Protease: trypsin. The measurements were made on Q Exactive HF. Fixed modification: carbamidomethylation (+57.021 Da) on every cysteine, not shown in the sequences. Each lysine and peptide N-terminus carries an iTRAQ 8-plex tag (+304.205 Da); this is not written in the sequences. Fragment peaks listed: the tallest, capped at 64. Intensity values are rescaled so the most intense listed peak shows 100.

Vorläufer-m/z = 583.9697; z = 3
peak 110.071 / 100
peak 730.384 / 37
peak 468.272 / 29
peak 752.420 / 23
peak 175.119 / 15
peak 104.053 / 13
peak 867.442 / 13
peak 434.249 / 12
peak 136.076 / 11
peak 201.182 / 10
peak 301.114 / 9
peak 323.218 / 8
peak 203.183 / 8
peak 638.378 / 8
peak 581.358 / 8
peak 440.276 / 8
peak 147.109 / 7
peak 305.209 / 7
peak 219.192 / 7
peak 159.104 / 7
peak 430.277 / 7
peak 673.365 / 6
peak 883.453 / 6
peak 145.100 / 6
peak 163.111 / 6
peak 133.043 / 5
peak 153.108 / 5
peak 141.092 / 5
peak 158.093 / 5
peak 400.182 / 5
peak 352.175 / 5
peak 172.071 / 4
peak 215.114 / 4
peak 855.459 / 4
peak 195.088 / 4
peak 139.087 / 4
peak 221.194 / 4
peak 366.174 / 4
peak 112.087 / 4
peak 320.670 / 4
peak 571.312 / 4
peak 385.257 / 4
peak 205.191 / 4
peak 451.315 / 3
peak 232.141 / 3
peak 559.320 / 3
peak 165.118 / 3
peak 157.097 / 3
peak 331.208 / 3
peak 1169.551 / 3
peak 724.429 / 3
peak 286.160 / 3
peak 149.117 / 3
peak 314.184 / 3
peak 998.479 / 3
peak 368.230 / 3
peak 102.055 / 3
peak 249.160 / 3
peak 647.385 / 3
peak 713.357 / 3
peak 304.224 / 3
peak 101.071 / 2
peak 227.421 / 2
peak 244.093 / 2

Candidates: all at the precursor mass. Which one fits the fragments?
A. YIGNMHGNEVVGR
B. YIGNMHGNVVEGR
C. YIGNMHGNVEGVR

A, namely YIGNMHGNEVVGR. Per candidate, the matched b and y ions number 15 for A, 13 for B and 13 for C.

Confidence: almost certain
Annotated peaks: 102.055 -> immonium E, 104.053 -> immonium M, 110.071 -> immonium H, 112.087 -> immonium R-NH3, 136.076 -> immonium Y, 157.097 -> int. VG, 158.093 -> y1-NH3, 172.071 -> int. GN, 175.119 -> y1, 195.088 -> int. HG, 215.114 -> y2-NH3, 232.141 -> y2, 244.093 -> int. NE, 301.114 -> int. GNE, 314.184 -> y3-NH3, 331.208 -> y3, 400.182 -> int. GNEV, 430.277 -> y4, 440.276 -> a1, 468.272 -> b1, 559.320 -> y5, 581.358 -> b2, 638.378 -> b3, 673.365 -> y6, 713.357 -> y7-NH3, 724.429 -> a4, 730.384 -> y7, 752.420 -> b4, 867.442 -> y8, 883.453 -> b5, 998.479 -> y9, 1169.551 -> y11